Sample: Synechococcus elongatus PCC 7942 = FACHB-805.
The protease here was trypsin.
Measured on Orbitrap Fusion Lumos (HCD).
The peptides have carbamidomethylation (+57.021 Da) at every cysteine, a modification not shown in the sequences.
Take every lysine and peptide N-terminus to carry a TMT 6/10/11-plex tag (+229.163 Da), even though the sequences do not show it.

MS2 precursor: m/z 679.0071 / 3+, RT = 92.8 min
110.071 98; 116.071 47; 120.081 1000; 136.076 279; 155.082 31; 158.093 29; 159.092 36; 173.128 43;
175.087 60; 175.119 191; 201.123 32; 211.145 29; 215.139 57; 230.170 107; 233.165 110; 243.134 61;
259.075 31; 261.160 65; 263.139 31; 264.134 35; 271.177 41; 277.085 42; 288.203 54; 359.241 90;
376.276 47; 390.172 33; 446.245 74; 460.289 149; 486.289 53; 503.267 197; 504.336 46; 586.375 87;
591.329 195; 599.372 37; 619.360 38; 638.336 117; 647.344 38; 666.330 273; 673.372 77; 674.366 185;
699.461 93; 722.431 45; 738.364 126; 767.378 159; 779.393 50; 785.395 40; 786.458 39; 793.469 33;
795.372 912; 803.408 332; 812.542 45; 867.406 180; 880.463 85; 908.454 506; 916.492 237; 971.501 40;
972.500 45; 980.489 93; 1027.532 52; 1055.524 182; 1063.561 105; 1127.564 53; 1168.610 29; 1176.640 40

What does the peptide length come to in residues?
Length: 15 residues.

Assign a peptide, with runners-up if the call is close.
SEGYELFLEM(ox)MTAIR
Estimated confidence: 95%

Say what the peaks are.
imm F 120.081; b5 795.372; b6 908.454; y7-CH4SO 803.408; imm Y 136.076; b4 666.330; y8-CH4SO 916.492; b3 503.267; y5 591.329; y1 175.119; y6-CH4SO 674.366; b7 1055.524; y7 867.406; a5 767.378; y4 460.289; y6 738.364; a4 638.336; internal-LF-CO 233.165; tag ion 230.170; y9-CH4SO 1063.561; y8 980.489; y3 359.241; a6 880.463; b2 446.245; internal-LF 261.160; internal-EL 243.134; internal-EL-CO 215.139; y2 288.203; y9 1127.564; a7 1027.532; internal-EM(ox) 277.085; y2-NH3 271.177; y10-CH4SO 1176.640; internal-LEM(ox) 390.172; internal-EM(ox)-H2O 259.075; y1-NH3 158.093; b8 1168.610